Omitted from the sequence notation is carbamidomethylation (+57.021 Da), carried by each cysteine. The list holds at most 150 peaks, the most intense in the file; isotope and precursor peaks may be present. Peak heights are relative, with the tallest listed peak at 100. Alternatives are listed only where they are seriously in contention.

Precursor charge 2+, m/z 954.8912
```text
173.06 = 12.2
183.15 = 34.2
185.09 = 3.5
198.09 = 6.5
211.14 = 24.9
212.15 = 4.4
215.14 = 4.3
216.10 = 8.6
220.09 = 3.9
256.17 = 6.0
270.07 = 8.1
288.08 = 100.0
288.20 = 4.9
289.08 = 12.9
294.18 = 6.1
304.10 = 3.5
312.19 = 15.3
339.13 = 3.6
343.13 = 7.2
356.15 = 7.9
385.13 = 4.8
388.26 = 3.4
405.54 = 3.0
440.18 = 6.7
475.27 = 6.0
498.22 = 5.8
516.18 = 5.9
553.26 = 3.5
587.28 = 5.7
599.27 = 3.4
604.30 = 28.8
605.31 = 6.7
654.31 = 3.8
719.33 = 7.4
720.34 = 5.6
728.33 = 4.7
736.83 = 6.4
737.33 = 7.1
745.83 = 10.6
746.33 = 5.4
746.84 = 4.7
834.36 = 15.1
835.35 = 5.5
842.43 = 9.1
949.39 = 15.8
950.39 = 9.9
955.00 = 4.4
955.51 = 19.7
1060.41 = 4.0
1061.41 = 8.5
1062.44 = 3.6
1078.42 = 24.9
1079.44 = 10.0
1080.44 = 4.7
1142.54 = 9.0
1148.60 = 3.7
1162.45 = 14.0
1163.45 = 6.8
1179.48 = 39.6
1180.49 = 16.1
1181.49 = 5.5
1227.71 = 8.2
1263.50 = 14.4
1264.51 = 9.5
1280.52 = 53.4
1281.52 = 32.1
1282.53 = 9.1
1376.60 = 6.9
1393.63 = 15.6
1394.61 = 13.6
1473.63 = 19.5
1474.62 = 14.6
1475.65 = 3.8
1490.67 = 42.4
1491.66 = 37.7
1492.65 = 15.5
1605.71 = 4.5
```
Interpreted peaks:
288.08 b3
1280.52 y11
1490.67 y13
1179.48 y10
1491.66 y13+i
183.15 internal PL-CO
1281.52 y11+i
604.30 y5
211.14 internal PL
1078.42 y9
1473.63 y13-NH3
949.39 y8
312.19 internal PLT
834.36 y7
1263.50 y11-NH3
1162.45 y10-NH3
289.08 b3+i
173.06 b2
745.83 y13^2
950.39 y8+i
1264.51 y11-NH3+i
1282.53 y11+2i
1061.41 y9-NH3
270.07 b3-H2O
719.33 y6
737.33 y13-NH3^2
1376.60 y12-NH3
605.31 y5+i
736.83 y13-H2O^2
294.18 internal PLT-H2O
475.27 y4
516.18 b5
587.28 y5-NH3
746.33 y13^2+i
746.84 y13^2+2i
212.15 internal PL+i
215.14 internal LT
1060.41 y9-H2O
220.09 y2
304.10 internal GDM
Possible identities: {"DGDMPLTTEDDDERVSN": 0.99}
Modifications: none
Share of listed intensity explained: 72%
Cleavages seen: 13 of 16
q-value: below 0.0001
Protein: Transcriptional regulator (ScpB/YpuH-like) (Rmet_2035, Q1LLR2)
Measured neutral mass: 1907.768 Da

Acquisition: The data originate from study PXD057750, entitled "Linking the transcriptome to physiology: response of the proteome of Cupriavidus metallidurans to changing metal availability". Sample: Cupriavidus metallidurans CH34. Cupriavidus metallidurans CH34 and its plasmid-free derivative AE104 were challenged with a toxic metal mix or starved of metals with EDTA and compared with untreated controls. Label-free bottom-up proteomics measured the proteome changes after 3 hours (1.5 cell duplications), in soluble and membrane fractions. Recorded for this sample: medium: Tris-buffered mineral salt medium with sodium gluconate. Protein digestion was performed with trypsin. Peptides were fragmented with HCD and the spectra were recorded on Orbitrap Exploris 480.